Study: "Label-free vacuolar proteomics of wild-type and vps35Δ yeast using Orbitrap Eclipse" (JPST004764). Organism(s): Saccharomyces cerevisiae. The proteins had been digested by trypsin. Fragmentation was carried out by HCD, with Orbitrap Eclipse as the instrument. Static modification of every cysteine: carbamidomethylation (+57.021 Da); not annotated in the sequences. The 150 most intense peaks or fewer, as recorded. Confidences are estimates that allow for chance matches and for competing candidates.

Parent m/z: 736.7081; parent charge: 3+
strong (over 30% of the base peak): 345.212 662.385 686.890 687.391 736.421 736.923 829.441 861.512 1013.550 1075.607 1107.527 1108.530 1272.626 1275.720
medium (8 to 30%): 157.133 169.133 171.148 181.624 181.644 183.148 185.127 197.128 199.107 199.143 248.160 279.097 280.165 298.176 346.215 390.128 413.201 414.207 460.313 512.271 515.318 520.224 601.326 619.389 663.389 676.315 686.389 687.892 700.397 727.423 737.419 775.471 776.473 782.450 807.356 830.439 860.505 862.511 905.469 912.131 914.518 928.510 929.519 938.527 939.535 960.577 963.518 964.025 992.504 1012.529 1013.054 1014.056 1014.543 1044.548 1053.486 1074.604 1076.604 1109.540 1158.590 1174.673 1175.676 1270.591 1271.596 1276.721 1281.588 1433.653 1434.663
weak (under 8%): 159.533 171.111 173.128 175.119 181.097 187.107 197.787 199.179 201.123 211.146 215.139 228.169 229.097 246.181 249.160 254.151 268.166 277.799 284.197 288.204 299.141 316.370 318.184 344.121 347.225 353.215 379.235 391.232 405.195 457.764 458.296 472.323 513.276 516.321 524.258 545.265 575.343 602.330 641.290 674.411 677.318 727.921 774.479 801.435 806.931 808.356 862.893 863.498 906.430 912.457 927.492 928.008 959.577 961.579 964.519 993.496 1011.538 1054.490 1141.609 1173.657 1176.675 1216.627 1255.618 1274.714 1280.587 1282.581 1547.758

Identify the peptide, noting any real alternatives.
TRETLVEYDYYLFGIPTK (99%)

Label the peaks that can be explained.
[(248.160, "y2"), (249.160, "y5-H2O++"), (268.166, "int(GIP)"), (345.212, "y3"), (346.215, "y3 isotope"), (379.235, "y7-H2O++"), (458.296, "y4"), (515.318, "y5"), (516.321, "y5 isotope"), (545.265, "b9-H2O++"), (601.326, "b5"), (602.330, "b5 isotope"), (662.385, "y6"), (663.389, "y6 isotope"), (700.397, "b6"), (775.471, "y7"), (776.473, "y7 isotope"), (829.441, "b7"), (830.439, "b7 isotope"), (938.527, "y8"), (939.535, "y8 isotope"), (992.504, "b8"), (1107.527, "b9"), (1108.530, "b9 isotope"), (1109.540, "b9 2nd isotope"), (1216.627, "y10"), (1270.591, "b10"), (1271.596, "b10 isotope"), (1433.653, "b11"), (1434.663, "b11 isotope")]

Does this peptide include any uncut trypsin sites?
Missed cleavages: 1; C-terminal to R2.

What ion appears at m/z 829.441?
Assignment for m/z 829.441: b7, i.e. the first 7 residues (TRETLVE), charge 1+.

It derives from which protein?
Protein RFS1 (RFS1, P38234), residues 71 to 88.

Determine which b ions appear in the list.
b5, b6, b7, b8, b9, b10 and b11.